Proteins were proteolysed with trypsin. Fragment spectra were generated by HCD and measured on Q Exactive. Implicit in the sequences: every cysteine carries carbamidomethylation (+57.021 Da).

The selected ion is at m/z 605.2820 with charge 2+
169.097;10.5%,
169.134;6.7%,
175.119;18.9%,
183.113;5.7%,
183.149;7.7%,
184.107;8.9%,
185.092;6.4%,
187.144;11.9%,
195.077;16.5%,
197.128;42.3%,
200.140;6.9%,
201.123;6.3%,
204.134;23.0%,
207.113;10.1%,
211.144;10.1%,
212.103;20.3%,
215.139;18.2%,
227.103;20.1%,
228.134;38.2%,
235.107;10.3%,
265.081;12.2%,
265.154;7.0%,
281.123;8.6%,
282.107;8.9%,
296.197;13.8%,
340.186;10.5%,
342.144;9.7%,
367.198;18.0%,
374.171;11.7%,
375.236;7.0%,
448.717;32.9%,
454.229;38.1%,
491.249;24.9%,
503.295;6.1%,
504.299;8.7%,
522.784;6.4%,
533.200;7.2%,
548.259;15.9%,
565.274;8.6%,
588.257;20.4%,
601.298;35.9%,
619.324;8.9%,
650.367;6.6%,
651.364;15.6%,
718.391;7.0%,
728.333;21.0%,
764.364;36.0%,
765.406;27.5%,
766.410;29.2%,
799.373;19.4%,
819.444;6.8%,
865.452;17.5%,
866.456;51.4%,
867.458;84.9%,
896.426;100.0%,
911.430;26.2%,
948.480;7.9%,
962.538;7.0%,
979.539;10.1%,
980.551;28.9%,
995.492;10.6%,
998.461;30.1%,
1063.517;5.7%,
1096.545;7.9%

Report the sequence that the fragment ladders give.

The neutral mass of the precursor (m/z 605.2820, 2+) is 1208.549 Da.

y series, reading in from the C-terminus, initial value water plus a proton (19.018):
y2 204.134: +185.116 = maybe G + K; order not shown
y3 367.198: +163.064 = Y
y4 454.229: +87.031 = S
y5 601.298: +147.069 = F
y6 764.364: +163.066 = Y
y7 911.430: +147.066 = F
y8 998.461: +87.031 = S
Gap between the last y ion and the whole peptide (MH+): 211.10 = maybe N + P; order not shown

Reading, N- to C-terminus: [211.10]SFYFSY[185.116] (unresolved stretches are given as masses).

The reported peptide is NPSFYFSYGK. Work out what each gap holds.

- NP: calculated 211.096, observed 211.10
- GK: calculated 185.116, observed 185.116
The peptide's calculated mass is 1208.550 Da.

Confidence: 0.99
Fragment matches: 184.11 (a2+); 195.08 (b2-NH3+); 204.13 (y2+); 212.10 (b2+); 281.12 (b3-H2O+); 282.11 (b3-NH3+); 367.20 (y3+); 374.17 (y6-NH3++); 454.23 (y4+); 548.26 (y9++); 601.30 (y5+); 764.36 (y6+); 911.43 (y7+); 998.46 (y8+)